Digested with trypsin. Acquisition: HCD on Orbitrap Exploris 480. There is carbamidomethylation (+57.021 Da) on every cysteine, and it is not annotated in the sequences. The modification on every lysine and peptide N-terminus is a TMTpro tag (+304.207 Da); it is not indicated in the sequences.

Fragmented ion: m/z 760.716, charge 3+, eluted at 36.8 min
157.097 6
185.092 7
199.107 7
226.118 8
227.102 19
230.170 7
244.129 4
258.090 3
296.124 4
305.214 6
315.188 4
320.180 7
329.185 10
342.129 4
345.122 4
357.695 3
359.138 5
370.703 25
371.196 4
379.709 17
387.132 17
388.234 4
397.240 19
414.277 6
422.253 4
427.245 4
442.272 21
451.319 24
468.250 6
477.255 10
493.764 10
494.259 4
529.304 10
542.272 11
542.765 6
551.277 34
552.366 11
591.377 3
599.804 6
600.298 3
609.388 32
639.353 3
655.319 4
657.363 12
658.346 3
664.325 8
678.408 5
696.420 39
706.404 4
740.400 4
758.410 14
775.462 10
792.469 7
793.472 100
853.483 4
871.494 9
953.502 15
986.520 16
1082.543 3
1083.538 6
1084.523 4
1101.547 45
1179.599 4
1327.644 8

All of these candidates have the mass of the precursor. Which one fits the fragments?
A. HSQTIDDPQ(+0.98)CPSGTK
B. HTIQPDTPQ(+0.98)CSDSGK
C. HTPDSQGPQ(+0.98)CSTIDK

A. Match counts for b and y ions: 24 for A, 2 for B and 2 for C.

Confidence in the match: 99%
Annotation:
| m/z | ion |
|---|---|
| 793.47 | y5 |
| 1101.55 | b7 |
| 696.42 | y4 |
| 551.28 | b7(2+) |
| 609.39 | y3 |
| 370.70 | b4-H2O(2+) |
| 451.32 | y1 |
| 442.27 | b1 |
| 397.24 | y5(2+) |
| 227.10 | int PQ(+0.98) |
| 387.13 | int PQ(+0.98)C |
| 379.71 | b4(2+) |
| 986.52 | b6 |
| 953.50 | y6 |
| 758.41 | b4 |
| 657.36 | b3 |
| 552.37 | y2 |
| 542.27 | b7-H2O(2+) |
| 493.76 | b6(2+) |
| 529.30 | b2 |
| 477.26 | y6(2+) |
| 329.19 | b3(2+) |
| 775.46 | y5-H2O |
| 871.49 | b5 |
| 664.33 | b9(2+) |
| 1327.64 | b9 |
| 185.09 | int PS |
| 199.11 | int PQ(+0.98)-CO |
| 320.18 | b3-H2O(2+) |
| 542.77 | b7-NH3(2+) |
| 414.28 | a1 |
| 157.10 | int PS-CO |
| 305.21 | intact tag |
| 468.25 | y6-H2O(2+) |
| 599.80 | b8(2+) |
| 1083.54 | b7-H2O |
| 678.41 | y4-H2O |
| 371.20 | b4-NH3(2+) |
| 1179.60 | y8 |
| 740.40 | b4-H2O |
| 853.48 | b5-H2O |
| 345.12 | int CPS |
| 1084.52 | b7-NH3 |
| 655.32 | b9-H2O(2+) |
| 342.13 | int DPQ(+0.98) |
| 388.23 | y5-H2O(2+) |
| 427.25 | b5-H2O(2+) |
| 639.35 | b3-H2O |
| 591.38 | y3-H2O |
| 258.09 | int CP |
| 1082.54 | y7 |